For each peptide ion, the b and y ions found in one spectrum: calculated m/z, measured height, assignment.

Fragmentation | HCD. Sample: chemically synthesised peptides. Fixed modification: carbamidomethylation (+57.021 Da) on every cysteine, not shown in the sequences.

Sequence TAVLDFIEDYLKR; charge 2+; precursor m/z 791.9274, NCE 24
1198.610  1000 <y(9)+>
272.160  990 <b(3)+>
705.885  890 <y(11)++>
656.351  780 <y(10)++>
823.431  650 <y(6)+>
1083.583  590 <y(8)+>
1311.694  590 <y(10)+>
936.515  540 <y(7)+>
173.092  480 <b(2)+>
500.271  320 <b(5)+>
647.340  270 <b(6)+>
579.361  250 <y(4)+>
694.388  250 <y(5)+>
385.245  210 <b(4)+>
175.119  200 <y(1)+>
599.809  200 <y(9)++>
760.424  140 <b(7)+>
1410.763  120 <y(11)+>
741.404  110 <y(12)++>
303.214  100 <y(2)+>
542.295  80 <y(8)++>
1004.494  70 <b(9)+>
416.298  60 <y(3)+>
1167.557  50 <b(10)+>
889.467  40 <b(8)+>
1280.641  30 <b(11)+>
1408.736  20 <b(12)+>

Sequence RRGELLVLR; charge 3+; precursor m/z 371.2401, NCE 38
175.119  1000 <y(1)+>
387.271  450 <y(3)+>
250.140  300 <b(4)++>
288.203  290 <y(2)+>
363.224  280 <b(6)++>
500.355  280 <y(4)+>
306.682  250 <b(5)++>
412.759  120 <b(7)++>
157.108  90 <b(2)++>
725.442  80 <b(6)+>
612.358  60 <b(5)+>
613.440  60 <y(5)+>
478.306  50 <y(8)++>
799.504  50 <y(7)+>
185.619  30 <b(3)++>
499.274  30 <b(4)+>
742.482  30 <y(6)+>

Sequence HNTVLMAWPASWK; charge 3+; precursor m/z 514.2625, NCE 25
588.314  1000 <y(5)+>
767.387  600 <b(7)+>
565.309  350 <b(5)+>
294.661  330 <y(5)++>
696.350  220 <b(6)+>
774.393  200 <y(6)+>
845.430  170 <y(7)+>
452.225  100 <b(4)+>
491.261  70 <y(4)+>
953.466  70 <b(8)+>
348.679  60 <b(6)++>
387.700  60 <y(6)++>
976.471  50 <y(8)+>
384.197  40 <b(7)++>
420.224  40 <y(3)+>
477.237  40 <b(8)++>
147.113  30 <y(1)+>
333.192  30 <y(2)+>
252.109  20 <b(2)+>
353.157  20 <b(3)+>

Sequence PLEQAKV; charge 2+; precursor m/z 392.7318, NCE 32
246.181  1000 <y(2)+>
211.144  940 <b(2)+>
687.404  860 <y(6)+>
340.187  840 <b(3)+>
468.245  790 <b(4)+>
574.320  710 <y(5)+>
317.218  550 <y(3)+>
539.282  430 <b(5)+>
118.086  350 <y(1)+>
445.277  270 <y(4)+>
667.377  70 <b(6)+>
334.192  30 <b(6)++>

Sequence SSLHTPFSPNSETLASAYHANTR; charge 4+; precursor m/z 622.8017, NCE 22
544.597  1000 <y(15)+++>
623.315  650 <b(6)+>
857.415  360 <b(8)+>
602.807  290 <y(11)++>
816.392  280 <y(15)++>
710.844  240 <y(13)++>
495.741  150 <y(9)++>
667.328  140 <y(12)++>
526.262  120 <b(5)+>
767.866  120 <y(14)++>
552.283  110 <y(10)++>
573.608  100 <y(16)+++>
770.383  90 <b(7)+>
429.211  80 <b(8)++>
534.759  80 <b(10)++>
460.223  60 <y(8)++>
385.695  40 <b(7)++>
578.275  40 <b(11)++>
642.796  40 <b(12)++>
693.320  40 <b(13)++>
654.982  30 <y(18)+++>
859.908  30 <y(16)++>
598.306  20 <y(5)+>
477.738  10 <b(9)++>
761.369  10 <y(6)+>
1068.511  10 <b(10)+>

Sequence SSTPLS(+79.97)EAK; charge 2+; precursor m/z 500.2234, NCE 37
362.667  1000 <y(6)++>
218.150  850 <y(2)+>
147.113  670 <y(1)+>
175.071  420 <b(2)+>
724.328  410 <y(6)+>
514.191  160 <y(4)+>
347.193  110 <y(3)+>
413.191  70 <y(7)++>

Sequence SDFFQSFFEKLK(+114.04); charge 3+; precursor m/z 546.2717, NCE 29
778.446  1000 <y(5)+>
203.066  700 <b(2)+>
631.377  640 <y(4)+>
350.135  580 <b(3)+>
1012.546  500 <y(7)+>
502.335  410 <y(3)+>
261.156  330 <y(1)+>
925.514  300 <y(6)+>
374.240  290 <y(2)+>
389.727  200 <y(5)++>
497.203  150 <b(4)+>
712.294  150 <b(6)+>
644.340  110 <y(9)++>
570.806  100 <y(8)++>
625.262  100 <b(5)+>
131.081  90 <y(1)++>
1140.605  70 <y(8)+>
463.261  60 <y(6)++>
717.874  60 <y(10)++>
859.362  30 <b(7)+>
506.777  20 <y(7)++>

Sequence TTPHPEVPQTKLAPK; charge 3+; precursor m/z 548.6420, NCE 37
882.541  1000 <y(8)+>
244.166  740 <y(2)+>
604.356  540 <y(11)++>
441.774  490 <y(8)++>
1207.704  320 <y(11)+>
657.429  280 <y(6)+>
203.103  270 <b(2)+>
762.378  270 <b(7)+>
147.113  260 <y(1)+>
315.203  210 <y(3)+>
981.609  190 <y(9)+>
556.382  140 <y(5)+>
428.287  120 <y(4)+>
663.310  120 <b(6)+>
437.214  110 <b(4)+>
785.488  110 <y(7)+>
491.308  50 <y(9)++>
672.885  40 <y(12)++>
859.431  40 <b(8)+>
1110.652  40 <y(10)+>
300.155  30 <b(3)+>
987.489  30 <b(9)+>

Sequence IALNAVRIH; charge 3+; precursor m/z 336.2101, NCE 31
709.410  1000 <y(6)+>
595.367  470 <y(5)+>
524.330  300 <y(4)+>
156.077  260 <y(1)+>
185.128  220 <b(2)+>
425.262  150 <y(3)+>
355.209  110 <y(6)++>
269.161  60 <y(2)+>
411.751  60 <y(7)++>
298.187  40 <y(5)++>
412.255  30 <b(4)+>
447.269  20 <y(8)++>
822.494  20 <y(7)+>
262.669  10 <y(4)++>

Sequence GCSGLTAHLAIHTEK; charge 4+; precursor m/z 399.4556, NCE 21
459.921  1000 <y(13)+++>
560.809  820 <y(10)++>
617.351  350 <y(11)++>
645.862  330 <y(12)++>
218.059  310 <b(2)+>
430.910  230 <y(12)+++>
474.767  190 <y(8)++>
510.285  190 <y(9)++>
411.903  180 <y(11)+++>
374.208  90 <y(10)+++>
698.383  70 <y(6)+>
377.203  60 <y(3)+>
406.237  60 <y(7)++>
514.262  60 <y(4)+>
811.467  50 <y(7)+>
627.346  40 <y(5)+>
147.113  30 <y(1)+>
257.635  30 <y(4)++>
316.847  30 <y(8)+++>
305.091  20 <b(3)+>
314.177  20 <y(5)++>
349.695  20 <y(6)++>
276.155  10 <y(2)+>
513.265  10 <y(14)+++>
948.526  10 <y(8)+>